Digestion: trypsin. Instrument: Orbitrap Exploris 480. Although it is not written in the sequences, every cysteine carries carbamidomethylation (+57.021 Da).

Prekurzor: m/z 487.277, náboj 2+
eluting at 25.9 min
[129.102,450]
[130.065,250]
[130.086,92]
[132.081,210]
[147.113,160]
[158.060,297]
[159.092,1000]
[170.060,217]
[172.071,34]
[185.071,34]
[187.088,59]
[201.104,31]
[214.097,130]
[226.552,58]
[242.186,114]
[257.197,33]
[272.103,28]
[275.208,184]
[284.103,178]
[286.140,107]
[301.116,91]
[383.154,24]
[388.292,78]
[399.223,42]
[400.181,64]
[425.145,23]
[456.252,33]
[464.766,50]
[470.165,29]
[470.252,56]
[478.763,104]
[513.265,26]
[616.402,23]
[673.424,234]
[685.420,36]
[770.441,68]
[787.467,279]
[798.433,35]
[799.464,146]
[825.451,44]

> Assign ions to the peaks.
159.092 (imm(W)), 129.102 (y1-H2O+), 787.467 (y7+), 673.424 (y6+), 275.208 (y2+), 284.103 (b2-NH3+), 147.113 (y1+), 242.186 (LK internal), 286.140 (GEV internal), 478.763 (precursor-NH3++), 130.086 (y1-NH3+), 301.116 (NGE internal), 388.292 (y3+), 770.441 (y7-NH3+), 400.181 (NGEV internal), 399.223 (GEVL internal), 172.071 (NG internal), 257.197 (y2-H2O+), 470.165 (b4-NH3+), 616.402 (y5+)

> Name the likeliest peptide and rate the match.
WNGEVLKK - very strong